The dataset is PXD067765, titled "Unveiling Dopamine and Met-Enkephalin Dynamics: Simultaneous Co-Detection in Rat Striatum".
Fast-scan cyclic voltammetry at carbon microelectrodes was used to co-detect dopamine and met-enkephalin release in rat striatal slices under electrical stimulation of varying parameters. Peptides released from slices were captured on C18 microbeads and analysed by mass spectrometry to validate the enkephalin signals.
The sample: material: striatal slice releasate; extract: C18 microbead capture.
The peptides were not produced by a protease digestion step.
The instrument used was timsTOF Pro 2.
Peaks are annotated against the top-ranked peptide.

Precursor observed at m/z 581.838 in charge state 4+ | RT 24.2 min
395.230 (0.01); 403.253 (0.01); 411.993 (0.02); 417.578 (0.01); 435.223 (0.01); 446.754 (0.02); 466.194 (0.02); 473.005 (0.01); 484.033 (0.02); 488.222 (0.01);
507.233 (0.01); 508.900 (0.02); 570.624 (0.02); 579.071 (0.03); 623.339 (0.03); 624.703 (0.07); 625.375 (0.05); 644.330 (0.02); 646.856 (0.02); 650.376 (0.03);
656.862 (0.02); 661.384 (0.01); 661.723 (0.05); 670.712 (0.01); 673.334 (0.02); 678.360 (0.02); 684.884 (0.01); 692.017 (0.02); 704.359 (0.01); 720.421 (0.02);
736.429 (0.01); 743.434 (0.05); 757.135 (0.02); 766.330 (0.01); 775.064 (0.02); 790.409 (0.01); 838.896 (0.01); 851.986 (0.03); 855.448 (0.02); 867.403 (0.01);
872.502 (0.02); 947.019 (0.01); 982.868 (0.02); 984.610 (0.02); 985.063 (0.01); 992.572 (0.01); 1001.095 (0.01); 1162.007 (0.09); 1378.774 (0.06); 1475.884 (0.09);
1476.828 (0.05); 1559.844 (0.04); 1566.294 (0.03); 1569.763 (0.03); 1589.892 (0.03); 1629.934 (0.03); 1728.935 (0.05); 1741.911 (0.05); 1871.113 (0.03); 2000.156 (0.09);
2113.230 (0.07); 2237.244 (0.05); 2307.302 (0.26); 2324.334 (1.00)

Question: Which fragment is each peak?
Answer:
  403.253 y4
  446.754 y8^2
  1378.774 y12
  624.703 y17^3
  2000.156 y18 +Q
  2113.230 y19 +I
  623.339 b6
  736.429 b7 +L
  435.223 b4-H2O
  2324.334 p

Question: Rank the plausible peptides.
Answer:
1) PNIQAVLLPKKTESHHKAKGK: 99%

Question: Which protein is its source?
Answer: Histone H2A type 1-C (P0C169), residues 110 to 130; number of other genes with the same peptide: 8.